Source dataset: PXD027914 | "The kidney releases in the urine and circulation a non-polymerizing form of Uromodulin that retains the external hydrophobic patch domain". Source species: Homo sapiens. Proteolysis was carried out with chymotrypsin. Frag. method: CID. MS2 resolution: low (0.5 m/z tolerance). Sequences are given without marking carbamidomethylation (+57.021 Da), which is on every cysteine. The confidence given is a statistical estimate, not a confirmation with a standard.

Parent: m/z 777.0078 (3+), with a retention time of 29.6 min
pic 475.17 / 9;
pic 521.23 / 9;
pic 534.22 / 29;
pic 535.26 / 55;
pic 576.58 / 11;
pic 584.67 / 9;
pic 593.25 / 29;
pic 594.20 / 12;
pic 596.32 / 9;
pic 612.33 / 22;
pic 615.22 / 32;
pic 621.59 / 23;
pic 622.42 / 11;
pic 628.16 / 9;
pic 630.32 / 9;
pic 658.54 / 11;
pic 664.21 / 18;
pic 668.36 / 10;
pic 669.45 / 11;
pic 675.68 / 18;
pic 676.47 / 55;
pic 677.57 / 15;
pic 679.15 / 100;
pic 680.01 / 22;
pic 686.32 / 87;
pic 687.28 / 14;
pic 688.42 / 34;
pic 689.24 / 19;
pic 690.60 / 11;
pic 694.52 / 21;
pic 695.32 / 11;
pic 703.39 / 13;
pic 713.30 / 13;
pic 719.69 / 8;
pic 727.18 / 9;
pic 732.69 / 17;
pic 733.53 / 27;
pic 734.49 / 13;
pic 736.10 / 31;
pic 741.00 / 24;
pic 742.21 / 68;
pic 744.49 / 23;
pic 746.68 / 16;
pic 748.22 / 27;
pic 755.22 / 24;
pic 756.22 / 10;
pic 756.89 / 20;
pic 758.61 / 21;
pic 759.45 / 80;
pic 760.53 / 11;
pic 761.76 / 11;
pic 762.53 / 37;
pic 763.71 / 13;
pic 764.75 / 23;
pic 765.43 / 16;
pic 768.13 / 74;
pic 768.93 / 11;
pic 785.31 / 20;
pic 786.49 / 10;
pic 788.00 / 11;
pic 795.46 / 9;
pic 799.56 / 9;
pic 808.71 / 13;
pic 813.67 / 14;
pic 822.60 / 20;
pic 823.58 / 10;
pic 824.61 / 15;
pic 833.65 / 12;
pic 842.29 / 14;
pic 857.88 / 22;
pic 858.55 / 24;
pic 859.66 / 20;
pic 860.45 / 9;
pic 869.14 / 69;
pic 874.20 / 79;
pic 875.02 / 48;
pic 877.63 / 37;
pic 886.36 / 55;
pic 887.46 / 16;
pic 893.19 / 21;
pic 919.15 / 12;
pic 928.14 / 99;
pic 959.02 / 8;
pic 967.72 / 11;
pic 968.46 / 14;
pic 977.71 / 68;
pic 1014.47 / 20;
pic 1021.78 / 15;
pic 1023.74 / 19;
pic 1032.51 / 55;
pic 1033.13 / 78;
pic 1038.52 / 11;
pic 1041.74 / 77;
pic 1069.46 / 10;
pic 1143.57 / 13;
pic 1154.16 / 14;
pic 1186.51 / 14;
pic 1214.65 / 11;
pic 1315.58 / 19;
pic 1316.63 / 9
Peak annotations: y5 615.22, y6 686.32, y7 785.31, y8 886.36, y9 1014.47, y10 1143.57, y14^2 744.49, y16^2 877.63, y17^2 928.14, y18^2 977.71, y19^2 1041.74, b4 475.17, b6 713.30, b7 842.29, b11 1186.51, b12 1315.58, b12^2 658.54, b15^2 822.60, b16^2 857.88, b19^2 1032.51, y6+i 687.28, y7+i 786.49, y8+i 887.46, b12+i 1316.63
Peptide: SCQVTHEGSTVEKTVAPTECS and a sodium ion in place of a proton (+21.982 Da), position not fixed by the fragments (confidence 90%)
Measured neutral mass: 2328.002 Da